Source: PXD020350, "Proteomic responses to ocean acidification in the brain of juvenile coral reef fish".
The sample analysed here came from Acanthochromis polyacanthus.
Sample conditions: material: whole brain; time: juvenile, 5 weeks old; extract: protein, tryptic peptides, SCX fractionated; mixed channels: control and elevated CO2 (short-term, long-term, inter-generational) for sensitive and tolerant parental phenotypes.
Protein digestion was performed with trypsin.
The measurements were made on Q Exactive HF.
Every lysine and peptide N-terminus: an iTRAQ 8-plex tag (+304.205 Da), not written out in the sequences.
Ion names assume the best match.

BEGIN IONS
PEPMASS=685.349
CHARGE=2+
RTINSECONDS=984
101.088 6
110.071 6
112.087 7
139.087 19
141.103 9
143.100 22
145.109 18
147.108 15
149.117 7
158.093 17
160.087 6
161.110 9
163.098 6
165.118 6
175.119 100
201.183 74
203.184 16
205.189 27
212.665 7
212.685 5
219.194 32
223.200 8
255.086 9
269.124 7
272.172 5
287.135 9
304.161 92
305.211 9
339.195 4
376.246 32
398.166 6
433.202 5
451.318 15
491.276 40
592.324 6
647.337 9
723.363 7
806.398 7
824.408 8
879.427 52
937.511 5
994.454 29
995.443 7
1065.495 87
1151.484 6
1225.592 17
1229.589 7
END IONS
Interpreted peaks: 175.119 y1 +R, 304.161 y2 +E, 433.202 y3 +E, 647.337 y5 +TI, 879.427 y7 +TM, 994.454 y8 +D, 376.246 b1 +A, 491.276 b2 +D, 592.324 b3 +T, 723.363 b4 +M, 824.408 b5 +T, 937.511 b6 +I, 158.093 y1-NH3, 287.135 y2-NH3, 806.398 b5-H2O, 112.087 immonium R-NH3, 305.211 cleaved tag
Likeliest peptide: ADTMTIEER, probability 0.99
PTMs: only the fixed ones | Explained intensity: 48% | Stretches of unproven order: none